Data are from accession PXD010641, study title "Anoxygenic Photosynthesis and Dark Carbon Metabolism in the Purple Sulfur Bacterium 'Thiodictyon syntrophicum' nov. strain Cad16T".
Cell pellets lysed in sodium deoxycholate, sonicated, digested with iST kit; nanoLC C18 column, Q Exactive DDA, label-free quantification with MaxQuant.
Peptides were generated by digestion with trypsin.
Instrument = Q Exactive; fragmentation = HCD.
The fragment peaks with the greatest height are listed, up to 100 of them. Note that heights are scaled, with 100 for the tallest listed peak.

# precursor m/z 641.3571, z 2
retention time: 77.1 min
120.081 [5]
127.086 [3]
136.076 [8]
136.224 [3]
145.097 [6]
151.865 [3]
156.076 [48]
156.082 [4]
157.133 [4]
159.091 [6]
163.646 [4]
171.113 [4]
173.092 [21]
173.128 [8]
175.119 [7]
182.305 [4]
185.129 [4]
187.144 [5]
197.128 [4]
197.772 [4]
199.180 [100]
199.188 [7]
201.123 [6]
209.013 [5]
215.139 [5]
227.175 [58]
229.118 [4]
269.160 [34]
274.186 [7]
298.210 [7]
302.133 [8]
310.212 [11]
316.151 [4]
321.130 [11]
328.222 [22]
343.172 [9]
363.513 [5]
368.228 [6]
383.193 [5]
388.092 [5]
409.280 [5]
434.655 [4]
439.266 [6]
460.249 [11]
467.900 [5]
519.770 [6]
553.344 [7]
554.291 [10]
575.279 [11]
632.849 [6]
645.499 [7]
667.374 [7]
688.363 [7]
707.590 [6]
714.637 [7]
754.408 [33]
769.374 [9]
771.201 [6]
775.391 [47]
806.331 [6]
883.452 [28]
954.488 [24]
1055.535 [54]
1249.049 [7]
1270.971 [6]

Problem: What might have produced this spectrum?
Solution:
1. ILTAESLDAVLH (firm, 99%)

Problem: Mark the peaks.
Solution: {"145.097": "TA-CO internal", "156.076": "y1+", "171.113": "AV internal", "173.092": "TA internal", "173.128": "SL-CO internal", "187.144": "LT-CO internal", "197.128": "LT-H2O internal", "199.180": "a2+", "201.123": "SL internal", "215.139": "LT internal", "227.175": "b2+", "229.118": "LD internal", "269.160": "y2+", "302.133": "TAE internal", "310.212": "b3-H2O+", "316.151": "SLD internal", "328.222": "b3+", "368.228": "y3+", "439.266": "y4+", "554.291": "y5+", "667.374": "y6+", "754.408": "y7+", "883.452": "y8+", "954.488": "y9+", "1055.535": "y10+"}

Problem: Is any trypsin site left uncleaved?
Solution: No missed sites.

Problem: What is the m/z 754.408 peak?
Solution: The peak at m/z 754.408 is y7+: the last 7 residues (SLDAVLH), charge 1+.

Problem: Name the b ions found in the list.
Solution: b2 and b3.